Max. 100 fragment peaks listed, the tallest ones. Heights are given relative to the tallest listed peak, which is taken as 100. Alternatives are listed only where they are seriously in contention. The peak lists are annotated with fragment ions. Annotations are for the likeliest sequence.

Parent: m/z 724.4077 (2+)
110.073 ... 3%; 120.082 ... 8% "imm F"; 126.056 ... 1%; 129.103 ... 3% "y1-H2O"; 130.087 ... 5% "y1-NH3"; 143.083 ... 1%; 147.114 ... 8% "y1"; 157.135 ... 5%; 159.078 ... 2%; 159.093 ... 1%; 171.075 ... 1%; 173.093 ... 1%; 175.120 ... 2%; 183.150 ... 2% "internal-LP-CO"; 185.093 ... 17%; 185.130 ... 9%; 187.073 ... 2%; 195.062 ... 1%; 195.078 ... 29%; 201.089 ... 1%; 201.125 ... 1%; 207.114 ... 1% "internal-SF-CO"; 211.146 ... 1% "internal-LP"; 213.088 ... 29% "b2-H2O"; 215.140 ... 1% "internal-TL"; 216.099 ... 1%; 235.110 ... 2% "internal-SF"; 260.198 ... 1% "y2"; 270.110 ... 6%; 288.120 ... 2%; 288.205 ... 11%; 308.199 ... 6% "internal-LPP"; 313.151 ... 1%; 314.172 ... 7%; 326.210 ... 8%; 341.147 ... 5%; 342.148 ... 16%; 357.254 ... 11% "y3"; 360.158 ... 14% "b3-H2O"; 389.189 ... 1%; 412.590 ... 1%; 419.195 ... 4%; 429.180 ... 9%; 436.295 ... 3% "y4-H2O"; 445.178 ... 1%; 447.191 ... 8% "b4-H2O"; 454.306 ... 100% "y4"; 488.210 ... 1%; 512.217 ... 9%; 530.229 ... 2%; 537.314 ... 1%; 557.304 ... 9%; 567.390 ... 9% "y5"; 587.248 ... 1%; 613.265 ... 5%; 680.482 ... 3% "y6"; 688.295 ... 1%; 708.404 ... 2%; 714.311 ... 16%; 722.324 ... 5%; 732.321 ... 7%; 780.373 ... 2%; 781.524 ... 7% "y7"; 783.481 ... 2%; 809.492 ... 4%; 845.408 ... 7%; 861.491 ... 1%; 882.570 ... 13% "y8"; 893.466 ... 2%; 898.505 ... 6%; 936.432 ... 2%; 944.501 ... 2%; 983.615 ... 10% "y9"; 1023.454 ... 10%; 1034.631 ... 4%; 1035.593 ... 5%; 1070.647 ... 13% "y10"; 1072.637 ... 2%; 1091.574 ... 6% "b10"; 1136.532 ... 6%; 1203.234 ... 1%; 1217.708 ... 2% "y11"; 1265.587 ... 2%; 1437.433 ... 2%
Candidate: [Acetyl]-TSFSTTTLLPPIK
Assignment confidence: 0.99
Modified residues: acetylation on the N-terminus; Calculated mass: 1446.7970 Da; Error: +2.7 ppm; Bonds covered: 11 of 12; Protein: Interleukin-17 receptor B (IL17RB, Q9NRM6); Taxon: Homo sapiens; Residues whose order the peaks leave open: T1-S2

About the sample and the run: Taxon: Homo sapiens. Enzyme used for proteolysis: trypsin. Fragmented using HCD.